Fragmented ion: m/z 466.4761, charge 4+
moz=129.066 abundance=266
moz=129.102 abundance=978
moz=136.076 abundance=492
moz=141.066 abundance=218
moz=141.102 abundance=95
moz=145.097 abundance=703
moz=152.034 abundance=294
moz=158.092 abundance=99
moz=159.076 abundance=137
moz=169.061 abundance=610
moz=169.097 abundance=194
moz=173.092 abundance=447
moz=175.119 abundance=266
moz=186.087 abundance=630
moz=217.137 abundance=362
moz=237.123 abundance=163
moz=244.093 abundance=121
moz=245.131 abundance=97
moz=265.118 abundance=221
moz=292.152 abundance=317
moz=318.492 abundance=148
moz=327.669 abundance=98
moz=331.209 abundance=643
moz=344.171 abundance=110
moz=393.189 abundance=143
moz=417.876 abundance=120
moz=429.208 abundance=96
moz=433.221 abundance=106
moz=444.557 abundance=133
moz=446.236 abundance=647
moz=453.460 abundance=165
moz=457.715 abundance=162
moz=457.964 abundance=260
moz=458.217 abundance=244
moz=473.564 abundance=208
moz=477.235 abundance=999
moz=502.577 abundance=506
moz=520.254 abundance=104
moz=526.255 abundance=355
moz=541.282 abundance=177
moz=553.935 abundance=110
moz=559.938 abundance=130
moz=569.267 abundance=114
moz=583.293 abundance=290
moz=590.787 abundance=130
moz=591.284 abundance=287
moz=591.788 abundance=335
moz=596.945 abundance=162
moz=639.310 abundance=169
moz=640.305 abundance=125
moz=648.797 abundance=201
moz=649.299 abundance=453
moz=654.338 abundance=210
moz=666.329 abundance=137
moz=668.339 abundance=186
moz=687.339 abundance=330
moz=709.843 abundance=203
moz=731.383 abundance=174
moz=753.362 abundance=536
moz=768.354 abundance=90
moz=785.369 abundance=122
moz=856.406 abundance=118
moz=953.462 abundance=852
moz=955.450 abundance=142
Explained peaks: y1 +R 175.119 | y3 +GV 331.209 | y4 +N(+0.98) 446.236 | y5 +H 583.293 | y5²⁺ 292.152 | y6 +A 654.338 | y6²⁺ 327.669 | y7 +M 785.369 | y7²⁺ 393.189 | y8 +A 856.406 | y9 +P 953.462 | y9²⁺ 477.235 | y9³⁺ 318.492 | y10²⁺ +K 541.282 | y12²⁺ +SY 666.329 | y12³⁺ 444.557 | y13²⁺ +S 709.843 | y13³⁺ 473.564 | y14²⁺ +S 753.362 | y14³⁺ 502.577 | y15³⁺ +A 526.255 | y16³⁺ +T 559.938 | b2 +GQ 186.087 | y4-NH3 429.208 | b2-NH3 169.061 | a2 158.092 | internal AS-H2O 141.066 | internal PA-CO 141.102 | internal TA-CO 145.097 | internal AS 159.076 | internal PA 169.097 | internal TA 173.092 | imm Y 136.076
Leading candidate: GQTASSSYKPAMAHN(+0.98)GVR, 99%
PTMs: deamidation on N15 | Chemical formula: C77H123N25O27S | Precursor error: +0.6 ppm | Matched intensity: 62% | Backbone bonds with an ion: 14 of 17 | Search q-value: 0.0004 | Protein match: Elongation factor P (efp, A1B2K8) | Protein positions: 162-179 | Organism: Paracoccus denitrificans

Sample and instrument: Sample organism: Paracoccus denitrificans SD1. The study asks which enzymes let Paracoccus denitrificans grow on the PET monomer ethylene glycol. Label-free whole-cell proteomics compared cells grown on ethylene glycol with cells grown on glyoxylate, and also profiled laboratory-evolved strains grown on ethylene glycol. The sample: material: cells. enzyme=trypsin. For these measurements the instrument was Orbitrap Exploris 480 and fragmentation was done by HCD.